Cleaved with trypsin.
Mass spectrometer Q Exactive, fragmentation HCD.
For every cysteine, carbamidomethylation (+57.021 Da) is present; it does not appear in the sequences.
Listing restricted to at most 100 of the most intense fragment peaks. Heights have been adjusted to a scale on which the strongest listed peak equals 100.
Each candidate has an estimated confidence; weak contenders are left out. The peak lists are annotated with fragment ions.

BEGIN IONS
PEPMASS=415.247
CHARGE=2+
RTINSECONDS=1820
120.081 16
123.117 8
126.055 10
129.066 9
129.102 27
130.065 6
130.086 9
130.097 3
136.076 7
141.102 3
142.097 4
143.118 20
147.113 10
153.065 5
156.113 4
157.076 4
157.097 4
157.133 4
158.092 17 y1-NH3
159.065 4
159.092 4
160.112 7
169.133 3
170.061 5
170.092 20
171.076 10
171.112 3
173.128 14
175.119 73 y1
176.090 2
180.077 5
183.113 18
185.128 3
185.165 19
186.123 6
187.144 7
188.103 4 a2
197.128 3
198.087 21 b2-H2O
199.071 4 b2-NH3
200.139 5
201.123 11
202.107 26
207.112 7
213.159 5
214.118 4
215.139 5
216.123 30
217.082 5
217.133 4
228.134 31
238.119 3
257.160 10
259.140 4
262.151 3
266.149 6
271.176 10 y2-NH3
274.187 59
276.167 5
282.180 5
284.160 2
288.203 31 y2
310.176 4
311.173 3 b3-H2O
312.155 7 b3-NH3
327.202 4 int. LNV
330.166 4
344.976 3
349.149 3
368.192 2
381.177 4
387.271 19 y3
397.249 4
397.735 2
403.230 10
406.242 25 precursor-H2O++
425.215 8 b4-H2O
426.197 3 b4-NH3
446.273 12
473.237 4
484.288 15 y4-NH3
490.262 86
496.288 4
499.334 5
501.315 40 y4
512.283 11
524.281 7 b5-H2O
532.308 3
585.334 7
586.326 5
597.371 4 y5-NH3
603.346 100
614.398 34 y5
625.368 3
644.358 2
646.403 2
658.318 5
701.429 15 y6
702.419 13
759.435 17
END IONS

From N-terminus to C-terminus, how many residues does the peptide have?
7 amino acid residues.

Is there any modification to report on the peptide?
None to report.

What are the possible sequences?
QSLNVLR - 0.99

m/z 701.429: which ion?
m/z 701.429 corresponds to y6, i.e. the last 6 residues (SLNVLR), charge 1+.